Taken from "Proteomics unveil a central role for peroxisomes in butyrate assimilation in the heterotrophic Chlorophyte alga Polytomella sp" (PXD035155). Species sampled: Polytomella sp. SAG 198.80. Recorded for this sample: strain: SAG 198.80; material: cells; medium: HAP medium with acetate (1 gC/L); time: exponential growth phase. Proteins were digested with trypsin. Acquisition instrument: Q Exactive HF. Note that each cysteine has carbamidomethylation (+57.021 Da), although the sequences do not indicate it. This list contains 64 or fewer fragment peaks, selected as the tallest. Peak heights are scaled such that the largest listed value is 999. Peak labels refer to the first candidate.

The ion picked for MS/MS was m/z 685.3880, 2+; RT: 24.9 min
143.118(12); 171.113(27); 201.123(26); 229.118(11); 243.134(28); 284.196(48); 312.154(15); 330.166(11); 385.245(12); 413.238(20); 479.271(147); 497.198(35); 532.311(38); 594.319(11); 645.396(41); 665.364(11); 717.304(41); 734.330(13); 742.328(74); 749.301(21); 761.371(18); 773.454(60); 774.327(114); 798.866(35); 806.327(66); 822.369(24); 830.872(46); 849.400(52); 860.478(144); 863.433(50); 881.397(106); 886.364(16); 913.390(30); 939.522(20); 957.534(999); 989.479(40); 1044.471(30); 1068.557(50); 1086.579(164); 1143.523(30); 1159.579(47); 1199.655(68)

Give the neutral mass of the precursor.
The neutral mass is 1368.761 Da, from (m/z − 1.00728) × 2.

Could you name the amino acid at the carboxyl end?
Lysine (K)

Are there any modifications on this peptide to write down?
No modifications to list.

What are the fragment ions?
y6 (532.311), y7 +L (645.396), y9 +GA (773.454), y10 +S (860.478), y11 +P (957.534), y11²⁺ (479.271), y12 +E (1086.579), y13 +L (1199.655), b2 +AV (171.113), b3 +L (284.196), b4 +E (413.238), y2-NH3 (201.123), y11-H2O (939.522), y12-H2O (1068.557), a2 (143.118), a4 (385.245), internal LE (243.134)

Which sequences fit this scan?
AVLEPSGALSVAGAK
How sure: confident, 99%
Runners-up: none in contention

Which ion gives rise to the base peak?
The peak at m/z 957.534 comes from y11, that is, the last 11 residues (PSGALSVAGAK), charge 1+.

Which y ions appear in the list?
y6, y7, y9, y10, y11, y12 and y13.

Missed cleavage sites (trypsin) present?
The peptide contains none.